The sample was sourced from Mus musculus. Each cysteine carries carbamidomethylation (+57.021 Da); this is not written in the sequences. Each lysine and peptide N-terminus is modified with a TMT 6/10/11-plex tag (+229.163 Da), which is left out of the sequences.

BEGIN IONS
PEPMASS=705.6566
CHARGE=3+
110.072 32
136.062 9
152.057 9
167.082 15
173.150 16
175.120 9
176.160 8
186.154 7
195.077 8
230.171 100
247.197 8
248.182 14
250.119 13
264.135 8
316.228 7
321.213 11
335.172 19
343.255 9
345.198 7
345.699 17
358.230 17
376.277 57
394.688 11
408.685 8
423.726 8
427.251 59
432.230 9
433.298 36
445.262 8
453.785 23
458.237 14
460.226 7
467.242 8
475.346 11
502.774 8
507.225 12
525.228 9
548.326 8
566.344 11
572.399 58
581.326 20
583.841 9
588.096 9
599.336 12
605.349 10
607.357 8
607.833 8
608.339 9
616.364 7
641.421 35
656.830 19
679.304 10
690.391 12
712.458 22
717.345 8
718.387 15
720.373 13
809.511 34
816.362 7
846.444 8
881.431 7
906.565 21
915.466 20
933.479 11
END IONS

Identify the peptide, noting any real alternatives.
QS(ph)PGHQS(ph)PPAS(ph)PVK (99%)

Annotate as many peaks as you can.
Imm-H = 110.07, intact tag = 230.17, y4-98^2+ = 321.21, b1 = 358.23, y1 = 376.28, b5^2+ = 408.69, b6-98^2+ = 423.73, b2-98 = 427.25, y7-98^2+ = 453.79, y2 = 475.35, y7^2+ = 502.77, b2 = 525.23, y3 = 572.40, b4-98 = 581.33, y4-98 = 641.42, b4 = 679.30, y5-98 = 712.46, b5-98 = 718.39, y6-98 = 809.51, b5 = 816.36, b6-98 = 846.44, y7-98 = 906.57

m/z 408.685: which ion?
The peak at m/z 408.685 is the ion b5^2+, which here means the first 5 residues (QSPGH), charge 2+.